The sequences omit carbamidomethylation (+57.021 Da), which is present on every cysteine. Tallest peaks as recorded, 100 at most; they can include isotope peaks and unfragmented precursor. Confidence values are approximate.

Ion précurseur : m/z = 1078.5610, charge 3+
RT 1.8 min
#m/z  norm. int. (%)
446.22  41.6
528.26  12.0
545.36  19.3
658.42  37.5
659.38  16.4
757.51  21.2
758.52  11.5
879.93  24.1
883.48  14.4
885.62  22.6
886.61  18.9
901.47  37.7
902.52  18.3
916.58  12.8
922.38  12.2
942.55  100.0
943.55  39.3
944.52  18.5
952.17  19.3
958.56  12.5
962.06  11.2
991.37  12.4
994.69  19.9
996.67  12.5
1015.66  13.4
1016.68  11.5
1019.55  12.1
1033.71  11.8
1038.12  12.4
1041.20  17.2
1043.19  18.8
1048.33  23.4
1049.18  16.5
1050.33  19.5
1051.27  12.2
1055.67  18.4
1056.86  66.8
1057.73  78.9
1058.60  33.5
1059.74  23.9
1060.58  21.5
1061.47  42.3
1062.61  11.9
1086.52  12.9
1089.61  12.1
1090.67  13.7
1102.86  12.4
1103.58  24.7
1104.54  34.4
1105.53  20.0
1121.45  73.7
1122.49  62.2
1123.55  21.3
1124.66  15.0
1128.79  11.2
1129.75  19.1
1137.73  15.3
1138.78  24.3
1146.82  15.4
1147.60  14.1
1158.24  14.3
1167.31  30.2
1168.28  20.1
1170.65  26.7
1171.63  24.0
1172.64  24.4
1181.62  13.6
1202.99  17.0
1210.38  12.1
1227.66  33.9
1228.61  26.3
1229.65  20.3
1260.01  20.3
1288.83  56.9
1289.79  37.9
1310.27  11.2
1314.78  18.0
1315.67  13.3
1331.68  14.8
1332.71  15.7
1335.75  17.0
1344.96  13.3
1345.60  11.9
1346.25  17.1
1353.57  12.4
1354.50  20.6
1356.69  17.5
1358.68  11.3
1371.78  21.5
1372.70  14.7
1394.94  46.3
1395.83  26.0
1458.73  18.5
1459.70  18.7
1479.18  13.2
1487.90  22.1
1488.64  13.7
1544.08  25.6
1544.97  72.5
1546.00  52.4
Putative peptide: ALTELSTNAGYPITETLSGSGDLGQVLVDAIK
Posterior probability: 99%
Chemical formula: C141H233N35O51
Calculated mass: 3232.6715 Da
Mass error: -3.2 ppm
Matched intensity: 47%
Cleavages seen: 18 of 31
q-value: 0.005
Cleavage: one end was not made by the enzyme
Residues the ladder does not order: A1-S6, T7-A9, P12-I13, T14-L17, D29-A30, I31-K32
Marked peaks:
446.22	y4
545.36	y5
658.42	y6
757.51	y7
885.62	y8
942.55	y9
1055.67	y10
1170.65	y11
1227.66	y12
1314.78	y13
1371.78	y14
1458.73	y15
952.17	y19^2
1056.86	y21^2
1138.78	y22^2
1167.31	y23^2
1310.27	y26^2
1121.45	b11
1331.68	b13
1146.82	b23^2
1288.83	b26^2
1394.94	b28^2
1487.90	b30^2
1104.54	b11-NH3
1137.73	b23-H2O^2
901.47	b9 or y18^2
659.38	y6+i
758.52	y7+i
943.55	y9+i
1105.53	b11-NH3+i
1122.49	b11+i
1171.63	y11+i
1228.61	y12+i
1315.67	y13+i
1372.70	y14+i
1459.70	y15+i

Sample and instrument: Digestion: trypsin. The mass spectrometer was LTQ Orbitrap Velos. MS2 resolution: low (0.5 m/z tolerance).